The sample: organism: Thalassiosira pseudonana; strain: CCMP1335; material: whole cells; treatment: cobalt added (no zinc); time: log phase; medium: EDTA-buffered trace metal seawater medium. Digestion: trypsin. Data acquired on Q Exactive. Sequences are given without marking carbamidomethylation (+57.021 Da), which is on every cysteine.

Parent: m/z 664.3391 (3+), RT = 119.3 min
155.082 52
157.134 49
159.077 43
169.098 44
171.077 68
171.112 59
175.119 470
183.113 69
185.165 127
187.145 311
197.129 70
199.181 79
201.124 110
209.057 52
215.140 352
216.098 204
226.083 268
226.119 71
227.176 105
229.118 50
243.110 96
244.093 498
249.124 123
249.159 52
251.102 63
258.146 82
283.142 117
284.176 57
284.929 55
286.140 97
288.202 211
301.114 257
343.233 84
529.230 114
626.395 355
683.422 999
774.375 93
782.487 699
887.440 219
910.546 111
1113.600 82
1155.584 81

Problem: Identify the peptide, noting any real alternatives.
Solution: NEGLDYFNQQVGPQILR [99%]

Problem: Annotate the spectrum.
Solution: y1 (175.119), y2 (288.202), y5 (626.395), y6 (683.422), y7 (782.487), y8 (910.546), b2 (244.093), b3 (301.114), b5 (529.230), b2-H2O (226.083), a2 (216.098), internal GP (155.082), internal GL (171.112), internal IL-CO (199.181), internal LD-CO (201.124), internal PQ (226.119), internal IL (227.176), internal LD (229.118), internal NQ (243.110), internal GPQ (283.142), internal GLD (286.140)

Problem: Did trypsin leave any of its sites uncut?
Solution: The peptide contains none.

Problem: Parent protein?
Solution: Ribulose bisphosphate carboxylase large chain (rbcL, A0T0N6, Thalassiosira pseudonana), residues 435 to 451.

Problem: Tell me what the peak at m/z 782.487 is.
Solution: The signal at m/z 782.487 corresponds to y7, namely the last 7 residues (VGPQILR), charge 1+.

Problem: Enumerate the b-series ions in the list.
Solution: b2, b3 and b5.